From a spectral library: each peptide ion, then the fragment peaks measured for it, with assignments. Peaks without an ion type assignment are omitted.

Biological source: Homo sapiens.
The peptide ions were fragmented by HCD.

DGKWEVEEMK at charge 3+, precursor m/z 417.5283
mz=129.102 ab=65 ion=y1-H2O
mz=130.086 ab=24 ion=y1-NH3
mz=147.112 ab=51 ion=y1
mz=159.091 ab=15 ion=immonium W
mz=186.123 ab=13 ion=internal GK
mz=259.091 ab=21 ion=internal EE
mz=278.152 ab=59 ion=y2
mz=283.140 ab=17 ion=b3-H2O
mz=301.149 ab=10 ion=b3
mz=316.128 ab=10 ion=internal WE
mz=358.161 ab=9 ion=internal EVE
mz=389.185 ab=37 ion=y3-H2O
mz=407.195 ab=19 ion=y3
mz=487.226 ab=25 ion=b4
mz=518.226 ab=58 ion=y4-H2O
mz=536.237 ab=100 ion=y4
mz=598.260 ab=11 ion=b5-H2O
mz=616.270 ab=77 ion=b5
mz=635.305 ab=33 ion=y5
mz=715.336 ab=11 ion=b6
mz=746.331 ab=9 ion=y6-H2O
mz=764.344 ab=8 ion=y6
mz=950.421 ab=12 ion=y7
Confidence: 99%

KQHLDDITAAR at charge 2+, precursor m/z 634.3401
mz=110.071 ab=14 ion=immonium H
mz=175.118 ab=13 ion=y1
mz=223.155 ab=4 ion=internal HL-CO
mz=239.150 ab=16 ion=b2-H2O
mz=240.133 ab=21 ion=b2-NH3
mz=251.149 ab=14 ion=internal HL
mz=257.160 ab=19 ion=b2
mz=376.207 ab=13 ion=b3-H2O
mz=379.207 ab=3 ion=internal QHL
mz=394.218 ab=12 ion=b3
mz=418.240 ab=5 ion=y4
mz=497.259 ab=4 ion=y9-H2O^2
mz=506.263 ab=95 ion=y9^2
mz=507.306 ab=4 ion=b4
mz=531.324 ab=28 ion=y5
mz=561.289 ab=37 ion=y10-H2O^2
mz=570.295 ab=17 ion=y10^2
mz=625.825 ab=15 ion=p-NH3^2
mz=646.350 ab=35 ion=y6
mz=761.376 ab=57 ion=y7
mz=874.462 ab=70 ion=y8
mz=1011.518 ab=100 ion=y9
mz=1139.581 ab=7 ion=y10
Confidence: 99%

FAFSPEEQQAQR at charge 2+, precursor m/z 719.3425
mz=120.081 ab=100 ion=immonium F
mz=175.119 ab=13 ion=y1
mz=191.118 ab=26 ion=a2
mz=199.108 ab=10 ion=internal PE-CO
mz=207.113 ab=8 ion=internal FS-CO
mz=219.113 ab=38 ion=b2
mz=227.103 ab=8 ion=internal PE
mz=235.108 ab=12 ion=internal FS
mz=366.182 ab=8 ion=b3
mz=493.239 ab=37 ion=y8^2
mz=502.273 ab=7 ion=y4
mz=536.756 ab=8 ion=y9^2
mz=630.332 ab=12 ion=y5
mz=759.376 ab=16 ion=y6
mz=888.415 ab=13 ion=y7
mz=985.471 ab=89 ion=y8
mz=1072.503 ab=34 ion=y9
mz=1219.570 ab=17 ion=y10
Confidence: 99%